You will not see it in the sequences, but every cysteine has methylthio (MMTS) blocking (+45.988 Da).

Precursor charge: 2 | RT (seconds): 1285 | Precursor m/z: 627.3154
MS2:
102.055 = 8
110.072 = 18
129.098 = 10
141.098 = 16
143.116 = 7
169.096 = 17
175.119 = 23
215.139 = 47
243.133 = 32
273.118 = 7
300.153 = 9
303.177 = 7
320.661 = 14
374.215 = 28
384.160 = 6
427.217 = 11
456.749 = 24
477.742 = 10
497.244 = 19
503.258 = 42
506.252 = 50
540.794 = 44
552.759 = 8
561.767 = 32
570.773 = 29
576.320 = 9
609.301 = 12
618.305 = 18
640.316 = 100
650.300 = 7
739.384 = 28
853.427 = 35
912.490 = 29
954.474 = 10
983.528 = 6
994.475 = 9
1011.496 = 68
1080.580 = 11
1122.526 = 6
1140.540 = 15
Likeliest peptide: LEGTNVHEAQR
Probability correct: 0.99
Elemental formula: C51H84N18O19 | Calculated monoisotopic mass: 1252.6160 Da | Explained intensity: 75% | Bond coverage: 10 of 10 | Protein: Succinate--CoA ligase [GDP-forming] subunit beta, mitochondrial (SUCLG2, Q5ZL37) | Position in protein: 393-403 | Species: Gallus gallus | Precursor neutral mass: 1252.616 Da | Residues the ladder does not order: none
Peak annotations: 640.316 -> y5+, 1011.496 -> y9+, 506.252 -> y9++, 215.139 -> a2+, 503.258 -> y4+, 853.427 -> y7+, 561.767 -> y10-H2O++, 243.133 -> b2+, 570.773 -> y10++, 739.384 -> y6+, 374.215 -> y3+, 175.119 -> y1+, 110.072 -> imm. H, 618.305 -> p-H2O++, 1140.540 -> y10+, 320.661 -> y5++, 427.217 -> y7++, 954.474 -> y8+, 477.742 -> y8++, 300.153 -> b3+, 994.475 -> y9-NH3+, 102.055 -> imm. E, 273.118 -> internal GTN, 303.177 -> y2+, 1122.526 -> y10-H2O+

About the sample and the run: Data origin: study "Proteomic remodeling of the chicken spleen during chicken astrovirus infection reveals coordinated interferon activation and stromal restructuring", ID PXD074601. Source organism: Gallus gallus. Recorded for this sample: strain: specific-pathogen-free White Leghorn; material: spleen; time: 4 days post-infection. Proteolysis was carried out with trypsin. Note that the instrument was Q Exactive.